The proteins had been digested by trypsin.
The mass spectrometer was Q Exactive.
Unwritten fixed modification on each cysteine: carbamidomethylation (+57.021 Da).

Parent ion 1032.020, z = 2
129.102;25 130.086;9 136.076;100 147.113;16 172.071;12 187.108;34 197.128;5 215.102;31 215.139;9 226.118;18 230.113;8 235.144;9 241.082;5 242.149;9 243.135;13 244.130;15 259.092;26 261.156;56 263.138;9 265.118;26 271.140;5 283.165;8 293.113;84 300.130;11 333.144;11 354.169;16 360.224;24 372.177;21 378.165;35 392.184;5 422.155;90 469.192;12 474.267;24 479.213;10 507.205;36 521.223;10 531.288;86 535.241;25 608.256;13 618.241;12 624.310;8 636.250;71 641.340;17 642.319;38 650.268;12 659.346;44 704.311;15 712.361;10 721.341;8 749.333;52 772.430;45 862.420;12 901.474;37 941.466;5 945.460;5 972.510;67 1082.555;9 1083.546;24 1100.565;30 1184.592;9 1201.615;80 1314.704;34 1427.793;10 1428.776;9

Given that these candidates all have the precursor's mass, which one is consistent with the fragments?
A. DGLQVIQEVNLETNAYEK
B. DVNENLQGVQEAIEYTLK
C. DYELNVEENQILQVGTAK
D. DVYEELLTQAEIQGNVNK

D - DVYEELLTQAEIQGNVNK.

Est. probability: 0.99
Peaks accounted for: 129.10 [y1-H2O]; 130.09 [y1-NH3]; 136.08 [imm(Y)]; 147.11 [y1]; 172.07 [internal GN]; 187.11 [a2]; 197.13 [internal LT-H2O]; 215.10 [b2]; 215.14 [internal LT]; 230.11 [internal TQ]; 235.14 [internal VY-CO]; 241.08 [internal EE-H2O]; 242.15 [internal IQ]; 243.14 [internal EL]; 244.13 [y2-NH3]; 259.09 [internal EE]; 261.16 [y2]; 263.14 [internal VY]; 265.12 [internal YE-CO]; 271.14 [internal GNV]; 293.11 [internal YE]; 300.13 [internal QGN]; 360.22 [y3]; 372.18 [internal EEL]; 378.17 [b3]; 392.18 [internal VYE]; 422.16 [internal YEE]; 474.27 [y4]; 479.21 [a4]; 507.21 [b4]; 521.22 [internal VYEE]; 531.29 [y5]; 535.24 [internal YEEL]; 608.26 [a5]; 618.24 [b5-H2O]; 636.25 [b5]; 642.32 [y6-NH3]; 659.35 [y6]; 721.34 [a6]; 749.33 [b6]; 772.43 [y7]; 862.42 [b7]; 901.47 [y8]; 945.46 [b8-H2O]; 972.51 [y9]; 1082.56 [y10-H2O]; 1083.55 [y10-NH3]; 1100.57 [y10]; 1184.59 [y11-NH3]; 1201.62 [y11]; 1314.70 [y12]; 1427.79 [y13]